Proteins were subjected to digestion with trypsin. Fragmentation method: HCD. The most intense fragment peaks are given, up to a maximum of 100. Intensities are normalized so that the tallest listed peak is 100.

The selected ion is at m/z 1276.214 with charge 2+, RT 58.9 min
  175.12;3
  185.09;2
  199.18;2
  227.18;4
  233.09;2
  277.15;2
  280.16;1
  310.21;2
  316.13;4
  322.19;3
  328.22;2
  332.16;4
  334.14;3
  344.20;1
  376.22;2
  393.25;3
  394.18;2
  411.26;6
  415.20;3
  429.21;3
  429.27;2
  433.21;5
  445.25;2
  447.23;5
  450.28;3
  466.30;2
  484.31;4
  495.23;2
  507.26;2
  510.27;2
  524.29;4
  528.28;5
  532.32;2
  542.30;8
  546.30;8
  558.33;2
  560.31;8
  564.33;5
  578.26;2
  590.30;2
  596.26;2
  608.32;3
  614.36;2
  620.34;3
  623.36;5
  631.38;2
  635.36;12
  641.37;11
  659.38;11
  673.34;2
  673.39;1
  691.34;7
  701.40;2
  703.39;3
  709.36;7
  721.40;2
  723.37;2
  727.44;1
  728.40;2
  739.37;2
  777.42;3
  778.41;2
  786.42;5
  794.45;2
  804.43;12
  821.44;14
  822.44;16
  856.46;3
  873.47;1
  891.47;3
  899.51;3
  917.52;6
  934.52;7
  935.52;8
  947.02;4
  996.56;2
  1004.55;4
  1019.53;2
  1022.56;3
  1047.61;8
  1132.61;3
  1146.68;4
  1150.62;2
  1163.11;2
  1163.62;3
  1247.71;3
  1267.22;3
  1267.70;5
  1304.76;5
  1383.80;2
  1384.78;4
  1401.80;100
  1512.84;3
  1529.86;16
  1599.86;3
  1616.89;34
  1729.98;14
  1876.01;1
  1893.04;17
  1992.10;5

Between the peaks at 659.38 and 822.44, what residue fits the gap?
Gap: 163.06 | Match: tyrosine (Y) | Residue mass: 163.06

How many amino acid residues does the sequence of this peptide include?
Residues: 22.

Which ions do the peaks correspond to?
y_1 175.12; y_2 322.19; y_3 450.28; y_4 564.33; y_5 635.36; y_6 821.44; y_7 934.52; y_8 1047.61; y_9 1146.68; y_10 1247.71; y_11 1304.76; y_12 1401.80; y_12++ 701.40; y_13 1529.86; y_14 1616.89; y_15 1729.98; y_16 1893.04; y_16++ 947.02; y_17 1992.10; y_17++ 996.56; b_2 227.18; b_3 328.22; b_4 429.27; b_5 560.31; b_6 659.38; b_7 822.44; b_8 935.52; b_9 1022.56; b_10 1150.62; y_12-NH3 1384.78; y_13-NH3 1512.84; y_16-NH3 1876.01; b_3-H2O 310.21; b_4-H2O 411.26; b_5-H2O 542.30; b_6-H2O 641.37; b_7-H2O 804.43; b_8-H2O 917.52; b_9-H2O 1004.55; b_10-H2O 1132.61; a_2 199.18; a_5 532.32; a_6 631.38; a_7 794.45; parent-NH3++ 1267.70; int. TM 233.09; int. YL 277.15; int. TTM-H2O 316.13; int. TMV 332.16; int. TTM 334.14; int. VYL 376.22; int. MVY 394.18; int. TTMV 433.21; int. LTTM 447.23; int. TMVY 495.23; int. MVYL 507.26

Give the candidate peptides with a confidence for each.
1) LLTTMVYLSQPGTVLLWANKFR | 0.99

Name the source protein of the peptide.
Protein-lysine methyltransferase METTL21C (METTL21C, Q5VZV1), residues 205 to 226.

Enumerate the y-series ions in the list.
y1, y2, y3, y4, y5, y6, y7, y8, y9, y10, y11, y12, y13, y14, y15, y16 and y17.